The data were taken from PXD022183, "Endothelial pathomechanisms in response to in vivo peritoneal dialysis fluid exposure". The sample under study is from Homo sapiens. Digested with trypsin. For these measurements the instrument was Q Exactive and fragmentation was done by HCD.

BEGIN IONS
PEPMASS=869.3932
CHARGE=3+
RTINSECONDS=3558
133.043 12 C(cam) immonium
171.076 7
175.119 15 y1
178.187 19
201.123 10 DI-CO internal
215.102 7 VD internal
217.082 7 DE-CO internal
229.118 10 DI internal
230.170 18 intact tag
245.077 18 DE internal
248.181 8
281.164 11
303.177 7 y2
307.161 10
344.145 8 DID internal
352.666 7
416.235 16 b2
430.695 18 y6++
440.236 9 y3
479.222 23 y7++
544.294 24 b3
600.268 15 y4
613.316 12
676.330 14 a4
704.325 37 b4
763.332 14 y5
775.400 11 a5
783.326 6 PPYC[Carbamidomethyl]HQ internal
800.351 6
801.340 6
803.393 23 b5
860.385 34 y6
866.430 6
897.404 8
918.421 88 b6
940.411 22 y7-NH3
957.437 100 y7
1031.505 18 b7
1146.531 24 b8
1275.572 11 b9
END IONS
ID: [TMT6plex]-GEQC[Carbamidomethyl]VDIDEC[Carbamidomethyl]TIPPYC[Carbamidomethyl]HQR (99%)
PTMs: a TMT 6/10/11-plex tag on the N-terminus, carbamidomethylation on C4, carbamidomethylation on C10 and carbamidomethylation on C16; Chemical formula: C105[13C]4H169N30[15N]O37S3; Calculated monoisotopic mass: 2605.1562 Da; Explained intensity: 86%; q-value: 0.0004; Protein match: EGF-containing fibulin-like extracellular matrix protein 1 (EFEMP1, Q12805); Protein positions: 209-227; Precursor neutral mass: 2605.158 Da; Residues whose order the peaks leave open: G1-E2, C10-I12